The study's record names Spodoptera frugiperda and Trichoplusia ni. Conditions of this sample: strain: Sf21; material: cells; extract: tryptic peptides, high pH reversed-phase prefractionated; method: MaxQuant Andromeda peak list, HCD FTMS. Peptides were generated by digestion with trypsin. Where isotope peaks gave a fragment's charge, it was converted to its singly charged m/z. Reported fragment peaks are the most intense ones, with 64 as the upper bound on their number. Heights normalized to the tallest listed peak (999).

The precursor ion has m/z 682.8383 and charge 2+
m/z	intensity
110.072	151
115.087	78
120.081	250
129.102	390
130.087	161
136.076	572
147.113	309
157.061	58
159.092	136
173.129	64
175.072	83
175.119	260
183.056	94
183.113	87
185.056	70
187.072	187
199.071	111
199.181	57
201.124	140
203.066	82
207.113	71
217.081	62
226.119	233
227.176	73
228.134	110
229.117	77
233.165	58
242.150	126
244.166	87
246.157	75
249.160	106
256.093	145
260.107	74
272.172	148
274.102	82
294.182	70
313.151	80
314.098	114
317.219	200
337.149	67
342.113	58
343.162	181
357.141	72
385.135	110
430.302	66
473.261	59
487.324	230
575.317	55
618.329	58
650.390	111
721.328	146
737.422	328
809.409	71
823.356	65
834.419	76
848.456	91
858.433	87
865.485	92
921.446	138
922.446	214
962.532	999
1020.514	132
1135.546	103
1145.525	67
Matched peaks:
- y1 +K, 147.113
- y3 +GL, 317.219
- y4 +I, 430.302
- y5 +G, 487.324
- y6 +Y, 650.390
- y7 +S, 737.422
- y8 +Q, 865.485
- y9 +P, 962.532
- b2 +AN[Deamidated], 187.072
- b3 +S, 274.102
- y1-H2O, 129.102
- y1-NH3, 130.087
- y8-NH3, 848.456
- y9-NH3++, 473.261
- b3-H2O, 256.093
- b4-H2O, 385.135
- internal N[Deamidated]S-CO, 175.072
- internal N[Deamidated]S-H2O, 185.056
- internal SE-H2O, 199.071
- internal N[Deamidated]S, 203.066
- internal SE, 217.081
- internal PQ, 226.119
- internal GIG, 228.134
- internal PQS, 313.151
- imm. Y, 136.076
Leading candidate: AN[Deamidated]SEPQSYGIGLK (firm)
Modified residues: deamidation on N2; Precursor mass error: +0.1 ppm; Matched intensity: 55%; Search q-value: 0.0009